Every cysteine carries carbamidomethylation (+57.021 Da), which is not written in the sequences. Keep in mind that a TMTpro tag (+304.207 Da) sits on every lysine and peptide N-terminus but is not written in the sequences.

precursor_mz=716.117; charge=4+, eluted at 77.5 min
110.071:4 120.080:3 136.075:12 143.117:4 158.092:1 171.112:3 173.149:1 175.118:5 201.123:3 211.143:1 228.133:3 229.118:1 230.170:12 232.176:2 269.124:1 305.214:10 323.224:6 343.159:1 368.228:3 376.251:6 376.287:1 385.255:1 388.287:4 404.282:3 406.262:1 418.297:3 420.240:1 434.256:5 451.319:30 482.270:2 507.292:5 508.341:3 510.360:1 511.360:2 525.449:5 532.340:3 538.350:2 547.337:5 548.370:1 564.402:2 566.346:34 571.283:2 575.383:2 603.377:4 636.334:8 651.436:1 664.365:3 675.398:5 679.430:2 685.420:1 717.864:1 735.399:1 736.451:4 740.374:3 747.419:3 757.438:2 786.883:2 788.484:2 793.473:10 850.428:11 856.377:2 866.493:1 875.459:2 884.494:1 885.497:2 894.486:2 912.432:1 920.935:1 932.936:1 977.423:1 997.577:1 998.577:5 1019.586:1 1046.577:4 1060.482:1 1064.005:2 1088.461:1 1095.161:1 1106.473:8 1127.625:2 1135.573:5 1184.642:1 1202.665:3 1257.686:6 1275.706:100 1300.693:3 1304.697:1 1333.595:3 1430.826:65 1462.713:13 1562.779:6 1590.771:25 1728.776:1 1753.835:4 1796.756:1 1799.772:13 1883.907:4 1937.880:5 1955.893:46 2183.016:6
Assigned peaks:
136.075,imm. Y
228.133,internal IGG
305.214,tag ion
343.159,internal DIGG
376.251,b1
451.319,y1
507.292,b2
566.346,y2
636.334,b3
679.430,y3
735.399,b4
736.451,y4
786.883,b11-H2O^2
793.473,y5
850.428,b5
912.432,b13-NH3^2
920.935,b13^2
1135.573,b7
1462.713,b10
1562.779,a11
1590.771,b11
1753.835,b12
1937.880,b14-H2O
1955.893,b14
2183.016,b17
Putative peptide: AMEVDERPTEQYSDIGGLDK
Estimated confidence: 99%
Modifications: only the fixed ones; Chemical formula: C110[13C]14H199N27[15N]4O43S; Monoisotopic mass: 2860.4410 Da; Explained intensity: 41%; Bonds covered: 16 of 19; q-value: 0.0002; Precursor neutral mass: 2860.439 Da; Stretches of unproven order: E6-R7, P8-E10

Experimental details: Derived from Mus musculus. Cell lysis in SDS/TEAB, S-trap trypsin digestion, TMTpro labelling, basic pH fractionation into 12 concatenated fractions; part analysed as total proteome, rest Fe-NTA phosphopeptide enriched; nanoLC C18 120 min gradient, Orbitrap Eclipse DDA. Experimental condition: material: chondrocytes; extract: total protein (unenriched); fraction: 03. Proteolysis was carried out with trypsin.